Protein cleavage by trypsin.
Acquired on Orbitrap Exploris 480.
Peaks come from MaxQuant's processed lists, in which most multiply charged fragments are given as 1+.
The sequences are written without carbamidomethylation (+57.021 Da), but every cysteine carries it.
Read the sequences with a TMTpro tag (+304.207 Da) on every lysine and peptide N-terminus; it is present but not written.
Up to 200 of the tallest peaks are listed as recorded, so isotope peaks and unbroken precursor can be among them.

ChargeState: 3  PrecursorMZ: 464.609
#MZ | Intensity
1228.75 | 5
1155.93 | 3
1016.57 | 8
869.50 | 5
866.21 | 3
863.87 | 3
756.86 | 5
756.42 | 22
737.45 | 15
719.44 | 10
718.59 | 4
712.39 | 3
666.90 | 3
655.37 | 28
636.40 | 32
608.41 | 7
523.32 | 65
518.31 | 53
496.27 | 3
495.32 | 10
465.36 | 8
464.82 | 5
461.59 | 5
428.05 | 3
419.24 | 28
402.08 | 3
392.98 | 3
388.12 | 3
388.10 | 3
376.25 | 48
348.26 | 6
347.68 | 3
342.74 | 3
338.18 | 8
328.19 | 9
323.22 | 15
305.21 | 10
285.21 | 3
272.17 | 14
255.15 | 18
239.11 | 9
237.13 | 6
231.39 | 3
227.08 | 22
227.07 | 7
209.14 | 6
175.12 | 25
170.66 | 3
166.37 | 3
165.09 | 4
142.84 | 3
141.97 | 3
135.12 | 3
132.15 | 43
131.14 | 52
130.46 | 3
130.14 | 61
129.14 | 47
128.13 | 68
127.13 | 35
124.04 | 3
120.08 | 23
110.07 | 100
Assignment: AFITHVFPR
Certainty: firm
PTMs: only the fixed ones
Formula: C61[13C]7H103N15[15N]2O14
Intensity explained: 86%
Cleavages seen: 8 of 8
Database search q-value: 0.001
Observed mass: 1390.805 Da
Stretches of unproven order: none
Peak identities: 110.07: immonium H, 120.08: immonium F, 127.13: reporter, 128.13: reporter, 129.14: reporter, 130.14: reporter, 131.14: reporter, 132.15: reporter, 175.12: y1+, 209.14: int(HV-CO), 237.13: int(HV), 239.11: int(TH), 255.15: y2-NH3+, 272.17: y2+, 305.21: intact tag, 328.19: y5++, 338.18: int(THV), 348.26: a1+, 376.25: b1+, 419.24: y3+, 495.32: a2+, 518.31: y4+, 523.32: b2+, 608.41: a3+, 636.40: b3+, 655.37: y5+, 719.44: b4-H2O+, 737.45: b4+, 756.42: y6+, 869.50: y7+, 1016.57: y8+